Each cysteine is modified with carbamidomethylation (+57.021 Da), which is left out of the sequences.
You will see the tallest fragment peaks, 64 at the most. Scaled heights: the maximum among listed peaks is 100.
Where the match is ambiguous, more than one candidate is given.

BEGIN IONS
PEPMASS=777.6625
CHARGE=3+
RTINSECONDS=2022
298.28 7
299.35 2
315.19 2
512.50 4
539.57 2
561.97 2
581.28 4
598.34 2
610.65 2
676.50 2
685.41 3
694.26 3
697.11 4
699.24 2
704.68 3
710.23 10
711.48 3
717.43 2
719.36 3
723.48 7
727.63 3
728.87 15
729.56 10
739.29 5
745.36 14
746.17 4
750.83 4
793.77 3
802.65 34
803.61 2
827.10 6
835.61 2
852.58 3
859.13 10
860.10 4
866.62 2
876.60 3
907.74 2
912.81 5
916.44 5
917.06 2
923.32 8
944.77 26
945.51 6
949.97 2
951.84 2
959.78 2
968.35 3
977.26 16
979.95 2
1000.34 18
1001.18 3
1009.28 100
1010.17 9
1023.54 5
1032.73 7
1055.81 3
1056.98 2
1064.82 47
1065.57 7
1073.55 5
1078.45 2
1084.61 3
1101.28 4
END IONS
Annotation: y6+ 739.29, y8+ 1023.54, y11++ 685.41, y13++ 802.65, y14++ 859.13, y15++ 916.44, y17++ 1009.28, b2+ 315.19, b6-H2O+ 710.23, y17-H2O++ or y17-NH3++ 1000.34
Plausible peptides:
* WQQGN[Deamidated]IFSCSVM[Oxidation]HEALHNR, probability 0.90
* WQQ[Deamidated]GNIFSCSVM[Oxidation]HEALHNR, probability 0.05
Modified residues: deamidation on N5 and oxidation on M12
Formula: C99H147N31O31S2
Precursor mass error: -28.5 ppm
Matched intensity: 39%
Cleavages seen: 7 of 18
Protein match: Immunoglobulin heavy constant gamma 3 (IGHG3, P01860)
Position in protein: 347-365
Organism: Homo sapiens

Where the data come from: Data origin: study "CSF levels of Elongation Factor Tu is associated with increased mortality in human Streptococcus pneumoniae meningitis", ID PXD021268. The sample comes from Homo sapiens. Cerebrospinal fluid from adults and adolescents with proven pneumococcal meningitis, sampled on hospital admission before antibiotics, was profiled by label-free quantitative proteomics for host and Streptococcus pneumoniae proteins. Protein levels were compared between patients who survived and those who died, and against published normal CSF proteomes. CSF protein normalised to 200 µg/ml, pelleted, RapiGest denaturation, DTT/iodoacetamide, trypsin digestion; nano RPLC C18 (60 or 180 min gradients) on LTQ Orbitrap Velos, positive mode, data-dependent Top20 CID. Recorded for this sample: material: cerebrospinal fluid; clinical group: pneumococcal meningitis; time: hospital admission, before antibiotics. Digestion protease: trypsin. The spectra were recorded with CID fragmentation. Low-resolution MS/MS; allow 0.5 m/z on fragment masses.